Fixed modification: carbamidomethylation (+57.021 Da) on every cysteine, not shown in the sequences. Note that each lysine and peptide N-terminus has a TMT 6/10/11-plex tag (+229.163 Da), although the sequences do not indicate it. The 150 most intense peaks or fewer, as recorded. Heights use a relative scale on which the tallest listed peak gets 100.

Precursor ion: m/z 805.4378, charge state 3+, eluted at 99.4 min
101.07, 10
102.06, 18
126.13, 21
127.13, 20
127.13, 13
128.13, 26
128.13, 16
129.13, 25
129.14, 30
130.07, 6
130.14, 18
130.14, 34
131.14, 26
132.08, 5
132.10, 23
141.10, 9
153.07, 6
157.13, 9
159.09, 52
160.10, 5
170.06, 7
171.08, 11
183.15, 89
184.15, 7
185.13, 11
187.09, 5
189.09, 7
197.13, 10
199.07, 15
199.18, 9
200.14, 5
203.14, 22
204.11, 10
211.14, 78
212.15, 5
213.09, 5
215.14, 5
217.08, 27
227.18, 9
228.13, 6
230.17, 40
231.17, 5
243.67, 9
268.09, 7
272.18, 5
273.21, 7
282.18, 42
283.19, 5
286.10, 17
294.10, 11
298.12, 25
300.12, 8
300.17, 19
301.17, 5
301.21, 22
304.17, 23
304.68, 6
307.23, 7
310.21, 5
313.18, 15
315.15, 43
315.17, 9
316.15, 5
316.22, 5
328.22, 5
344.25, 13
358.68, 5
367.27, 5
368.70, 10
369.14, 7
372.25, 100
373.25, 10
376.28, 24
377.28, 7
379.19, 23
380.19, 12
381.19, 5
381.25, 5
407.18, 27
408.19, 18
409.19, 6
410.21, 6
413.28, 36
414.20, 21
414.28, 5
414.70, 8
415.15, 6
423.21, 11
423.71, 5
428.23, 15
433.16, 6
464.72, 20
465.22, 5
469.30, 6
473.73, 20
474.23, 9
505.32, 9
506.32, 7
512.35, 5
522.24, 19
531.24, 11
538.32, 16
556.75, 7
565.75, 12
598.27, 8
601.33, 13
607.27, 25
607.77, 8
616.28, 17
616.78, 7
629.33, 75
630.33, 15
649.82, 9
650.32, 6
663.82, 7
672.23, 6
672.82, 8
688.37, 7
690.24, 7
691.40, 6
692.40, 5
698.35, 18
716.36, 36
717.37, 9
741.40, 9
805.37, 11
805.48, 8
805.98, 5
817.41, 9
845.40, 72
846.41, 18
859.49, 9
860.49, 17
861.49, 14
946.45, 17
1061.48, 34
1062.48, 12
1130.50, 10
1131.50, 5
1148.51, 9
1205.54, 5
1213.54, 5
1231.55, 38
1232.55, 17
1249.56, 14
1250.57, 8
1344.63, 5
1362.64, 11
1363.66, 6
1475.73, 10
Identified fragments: 132.10 (y1 +L); 203.14 (y2 +A); 316.22 (y3 +L); 413.28 (y4 +P); 512.35 (y5 +V); 301.21 (b1 +A); 372.25 (b2 +A); 469.30 (b3 +P); 629.33 (b4 +C); 716.36 (b5 +S); 845.40 (b6 +E); 946.45 (b7 +T); 1061.48 (b8 +D); 1148.51 (b9 +S); 1249.56 (b10 +T); 1362.64 (b11 +L); 1475.73 (b12 +L); 185.13 (y2-H2O); 698.35 (b5-H2O); 1130.50 (b9-H2O); 1231.55 (b10-H2O); 1344.63 (b11-H2O); 273.21 (a1); 344.25 (a2); 601.33 (a4); 688.37 (a5); 817.41 (a6); 282.18 (int PLA); 310.21 (int VPL); 328.22 (int TLL); 381.25 (int VPLA); 428.23 (int IWQ); 433.16 (int SETD); 690.24 (int PCSETD); 101.07 (Imm-Q); 102.06 (Imm-E); 159.09 (Imm-W); 230.17 (cleaved tag); 126.13 (reporter ion); 127.13 (reporter ion); 127.13 (reporter ion); 128.13 (reporter ion); 128.13 (reporter ion); 129.13 (reporter ion); 129.14 (reporter ion); 130.14 (reporter ion); 130.14 (reporter ion); 131.14 (reporter ion); 160.10 (Imm-W+i); 231.17 (cleaved tag+i); 283.19 (int PLA+i); 373.25 (b2+i); 414.28 (y4+i); 630.33 (b4+i); 717.37 (b5+i); 846.41 (b6+i); 1062.48 (b8+i); 1131.50 (b9-H2O+i); 1232.55 (b10-H2O+i); 1250.57 (b10+i); 1363.66 (b11+i)
Proposed peptides:
#1 AAPCSETDSTLLIWQVPLAL (99%)
Error: +6.2 ppm | Share of listed intensity explained: 52% | Source protein: Rho guanine nucleotide exchange factor 10-like protein (Arhgef10l, A2AWP8) | Residues: 1261-1280 | Observed mass: 2413.292 Da | Order not fixed by the main ion series: I13-Q15

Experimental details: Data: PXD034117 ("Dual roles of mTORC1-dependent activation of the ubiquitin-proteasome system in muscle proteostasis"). The material is from Mus musculus. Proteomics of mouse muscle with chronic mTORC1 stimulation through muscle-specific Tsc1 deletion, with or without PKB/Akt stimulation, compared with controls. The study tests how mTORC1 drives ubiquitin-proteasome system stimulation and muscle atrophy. Conditions of this sample: material: skeletal muscle. Digestion was done with trypsin. Tandem mass spectra were obtained on Q Exactive HF.